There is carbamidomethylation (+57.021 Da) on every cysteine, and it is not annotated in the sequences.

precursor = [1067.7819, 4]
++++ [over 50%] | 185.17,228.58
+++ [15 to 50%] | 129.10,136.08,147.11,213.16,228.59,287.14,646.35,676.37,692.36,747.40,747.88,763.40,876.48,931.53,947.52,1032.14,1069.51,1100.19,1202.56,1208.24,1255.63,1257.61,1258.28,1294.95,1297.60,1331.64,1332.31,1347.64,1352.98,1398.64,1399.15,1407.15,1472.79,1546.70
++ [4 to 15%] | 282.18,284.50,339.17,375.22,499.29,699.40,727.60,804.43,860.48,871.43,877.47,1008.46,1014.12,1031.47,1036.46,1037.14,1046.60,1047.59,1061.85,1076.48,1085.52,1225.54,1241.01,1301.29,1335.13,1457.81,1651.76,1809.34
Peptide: LVSAQFPIDHFTHIFIDEAGHCMEPESLVAIAGLM(+15.99)EVK
ID confidence: good
Theoretical neutral mass: 4267.0792 Da; Precursor mass error: +4.5 ppm; Intensity explained: 43%; Backbone bonds with an ion: 14 of 37; Protein match: Helicase MOV-10 (MOV10, Q9HCE1); Protein positions: 629-666; Organism: Homo sapiens; Measured neutral mass: 4267.098 Da; Order not fixed by the main ion series: L1-V2, S3-Q5, P7-F11, T12-I14, F15-E24, P25-S27, G33-M35, E36-V37
Annotated peaks: 129.10: y1-H2O; 147.11: y1; 185.17: a2; 213.16: b2; 282.18: b3-H2O; 287.14: internal SAQ; 375.22: y3; 499.29: b5; 646.35: b6; 692.36: y6; 699.40: y7-CH4SO; 763.40: y7; 876.48: y8; 947.52: y9; 1037.14: b27+++; 1046.60: y10; 1208.24: y32+++; 1255.63: b11; 1331.64: y24++; 1398.64: b24++; 1399.15: b24++ isotope; 1472.79: y14; 1546.70: b27-NH3++

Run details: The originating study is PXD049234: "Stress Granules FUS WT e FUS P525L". In terms of species, the sample is from Homo sapiens. The study characterises the protein content of stress granules in a neural human cell model carrying wild-type FUS or the ALS-linked FUS P525L mutant. Stress granules induced by arsenite were immunoprecipitated through GFP-tagged G3BP1, with beads-only controls, in triplicate. Sample details: material: stress granule immunoprecipitate; treatment: beads only control; stress: sodium arsenite 0.5 mM. The digestion used trypsin. Precursors were fragmented using HCD; instrument: Orbitrap Exploris 480.